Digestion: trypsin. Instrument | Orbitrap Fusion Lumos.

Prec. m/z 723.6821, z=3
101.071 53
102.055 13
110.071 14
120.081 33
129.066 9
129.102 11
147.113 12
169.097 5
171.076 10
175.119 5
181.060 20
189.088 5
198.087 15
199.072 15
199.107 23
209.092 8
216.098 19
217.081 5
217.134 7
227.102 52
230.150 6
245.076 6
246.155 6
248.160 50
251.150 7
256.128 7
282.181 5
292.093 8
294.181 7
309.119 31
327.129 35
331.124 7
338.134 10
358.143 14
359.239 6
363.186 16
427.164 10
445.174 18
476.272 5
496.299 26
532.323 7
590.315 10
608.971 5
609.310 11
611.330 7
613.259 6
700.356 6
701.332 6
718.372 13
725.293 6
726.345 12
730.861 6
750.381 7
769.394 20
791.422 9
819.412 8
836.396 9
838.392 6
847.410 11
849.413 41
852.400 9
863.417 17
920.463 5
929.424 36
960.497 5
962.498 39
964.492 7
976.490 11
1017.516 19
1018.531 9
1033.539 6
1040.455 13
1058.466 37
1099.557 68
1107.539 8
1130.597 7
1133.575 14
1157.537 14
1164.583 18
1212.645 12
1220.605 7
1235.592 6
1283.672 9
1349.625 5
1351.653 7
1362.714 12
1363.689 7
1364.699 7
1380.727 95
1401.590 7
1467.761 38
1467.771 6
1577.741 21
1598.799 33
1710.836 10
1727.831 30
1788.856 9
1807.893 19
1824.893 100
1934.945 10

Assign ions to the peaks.
imm(Q) at 101.071, a1+ at 102.055, imm(H) at 110.071, y1-H2O+ at 129.102, y1+ at 147.113, int PA at 169.097, a2+ at 189.088, int SQ-H2O at 198.087, b2-H2O+ at 199.072, int PE-CO at 199.107, int PE-H2O at 209.092, int SQ at 216.098, b2+ at 217.081, int PE at 227.102, y2-H2O+ at 230.150, y2+ at 248.160, int LH at 251.150, int SPA at 256.128, int PAL at 282.181, b3-H2O+ at 327.129, int PEM at 358.143, y3+ at 363.186, int PEMS at 445.174, y4+ at 476.272, int PALHL at 532.323, y5+ at 590.315, y16+++ at 608.971, y16+++ 13C at 609.310, y6-H2O+ at 700.356, y6+ at 718.372, b13++ at 726.345, b15-H2O++ at 838.392, y7+ at 849.413, y8+ at 962.498, y9+ at 1099.557, y10+ at 1212.645, y11+ at 1283.672, y12-H2O+ at 1362.714, y12-NH3+ at 1363.689, y12-NH3+ 13C at 1364.699, y12+ at 1380.727, y13+ at 1467.761, y14+ at 1598.799, y15-NH3+ at 1710.836, y15+ at 1727.831, b16-H2O+ at 1788.856, y16+ at 1824.893, y17-H2O+ at 1934.945

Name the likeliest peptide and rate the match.
ESQPEMSPALHLMQNLDTK, probability 99%